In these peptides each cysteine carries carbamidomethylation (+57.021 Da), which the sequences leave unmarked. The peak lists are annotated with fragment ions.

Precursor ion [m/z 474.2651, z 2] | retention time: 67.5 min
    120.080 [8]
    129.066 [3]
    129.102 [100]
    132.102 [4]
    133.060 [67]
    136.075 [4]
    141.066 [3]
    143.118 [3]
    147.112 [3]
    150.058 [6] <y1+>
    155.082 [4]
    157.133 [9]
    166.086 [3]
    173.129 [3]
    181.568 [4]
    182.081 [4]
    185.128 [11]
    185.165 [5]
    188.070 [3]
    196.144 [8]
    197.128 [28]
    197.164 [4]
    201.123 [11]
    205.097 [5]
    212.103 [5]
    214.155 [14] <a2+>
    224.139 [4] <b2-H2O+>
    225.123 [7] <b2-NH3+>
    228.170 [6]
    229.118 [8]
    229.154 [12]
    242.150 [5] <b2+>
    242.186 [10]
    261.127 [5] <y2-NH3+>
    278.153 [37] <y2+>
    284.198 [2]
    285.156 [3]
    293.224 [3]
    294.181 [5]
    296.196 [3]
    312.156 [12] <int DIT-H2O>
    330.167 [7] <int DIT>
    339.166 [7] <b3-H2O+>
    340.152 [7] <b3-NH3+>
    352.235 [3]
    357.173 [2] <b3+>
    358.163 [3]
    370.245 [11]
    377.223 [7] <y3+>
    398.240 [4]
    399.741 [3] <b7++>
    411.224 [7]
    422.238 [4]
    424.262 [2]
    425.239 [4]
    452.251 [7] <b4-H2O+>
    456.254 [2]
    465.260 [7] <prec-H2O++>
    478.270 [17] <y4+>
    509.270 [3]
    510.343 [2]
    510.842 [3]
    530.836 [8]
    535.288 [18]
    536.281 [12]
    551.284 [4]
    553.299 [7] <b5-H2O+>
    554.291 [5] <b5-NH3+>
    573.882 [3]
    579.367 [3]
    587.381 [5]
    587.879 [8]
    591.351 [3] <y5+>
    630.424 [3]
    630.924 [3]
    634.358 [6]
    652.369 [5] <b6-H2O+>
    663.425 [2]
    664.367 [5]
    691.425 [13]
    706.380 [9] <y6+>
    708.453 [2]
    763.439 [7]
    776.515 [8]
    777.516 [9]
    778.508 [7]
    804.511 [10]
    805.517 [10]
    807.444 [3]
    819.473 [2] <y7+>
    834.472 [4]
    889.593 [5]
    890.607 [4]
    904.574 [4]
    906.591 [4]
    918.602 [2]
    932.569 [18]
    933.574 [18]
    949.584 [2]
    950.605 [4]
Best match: QLDITVKM
Conf.: very strong
Molecular formula: C41H74N10O13S
Bonds covered: 7 of 7
Source protein: NADH dehydrogenase [ubiquinone] 1 alpha subcomplex subunit 6 (NDUFA6, P56556)
Organism: Homo sapiens

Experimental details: The sample comes from Homo sapiens. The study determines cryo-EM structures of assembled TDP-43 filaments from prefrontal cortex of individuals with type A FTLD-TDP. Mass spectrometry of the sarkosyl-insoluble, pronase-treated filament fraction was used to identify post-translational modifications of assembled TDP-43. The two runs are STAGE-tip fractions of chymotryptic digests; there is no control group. Proteolytic enzyme: chymotrypsin. Mass spectrometer: Orbitrap Eclipse. Fragmentation method: HCD.